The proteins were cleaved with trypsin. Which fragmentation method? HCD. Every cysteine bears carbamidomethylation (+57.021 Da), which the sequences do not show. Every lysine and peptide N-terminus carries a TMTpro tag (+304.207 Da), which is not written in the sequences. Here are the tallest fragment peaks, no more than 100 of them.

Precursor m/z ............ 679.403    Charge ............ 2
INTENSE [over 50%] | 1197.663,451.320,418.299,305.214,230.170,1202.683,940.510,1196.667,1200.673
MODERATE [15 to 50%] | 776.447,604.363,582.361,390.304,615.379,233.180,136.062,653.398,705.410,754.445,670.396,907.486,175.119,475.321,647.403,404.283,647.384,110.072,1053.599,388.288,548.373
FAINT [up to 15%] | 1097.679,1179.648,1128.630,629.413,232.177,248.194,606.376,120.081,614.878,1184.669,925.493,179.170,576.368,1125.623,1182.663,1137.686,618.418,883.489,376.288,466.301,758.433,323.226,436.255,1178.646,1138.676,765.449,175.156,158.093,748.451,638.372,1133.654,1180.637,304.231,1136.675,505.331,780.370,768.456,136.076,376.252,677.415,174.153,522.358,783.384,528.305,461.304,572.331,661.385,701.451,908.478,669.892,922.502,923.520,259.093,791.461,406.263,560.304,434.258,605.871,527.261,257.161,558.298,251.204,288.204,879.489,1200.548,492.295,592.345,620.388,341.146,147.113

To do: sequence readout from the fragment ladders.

Converting the precursor at m/z 679.403 (2+) to neutral mass gives 1356.791 Da.

y ladder (C-terminus first), start = water + proton (19.018):
y1 451.320: +432.302 = K(+304.21)
y2 582.361: +131.041 = M
y3 653.398: +71.037 = A
y4 754.445: +101.047 = T
y5 883.489: +129.044 = E
y6 940.510: +57.021 = G
From: last y ion; to: whole peptide (MH+); difference: 417.29 = L/I with the terminal +304.21

From a start of one proton (1.007), the b ions read from the N-terminal end:
b1 418.299: +417.292 = L/I with the terminal +304.21
b2 475.321: +57.022 = G
b3 604.363: +129.042 = E
b4 705.410: +101.047 = T
b5 776.447: +71.037 = A
b6 907.486: +131.039 = M
From: last b ion; to: whole peptide (MH+ - H2O); difference: 432.30 = K(+304.21)

Peptide: IGETAMK | calculated mass: 1356.793 Da. The ladders do not distinguish L from I.

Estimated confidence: 99%
Peak annotations:
mz,ion
305.214,intact tag
390.304,a1
418.299,b1
451.320,y1
475.321,b2
576.368,a3
582.361,y2
604.363,b3
653.398,y3
670.396,precursor-H2O++
677.415,a4
705.410,b4
748.451,a5
754.445,y4
758.433,b5-H2O
776.447,b5
879.489,a6
883.489,y5
907.486,b6
922.502,y6-H2O
940.510,y6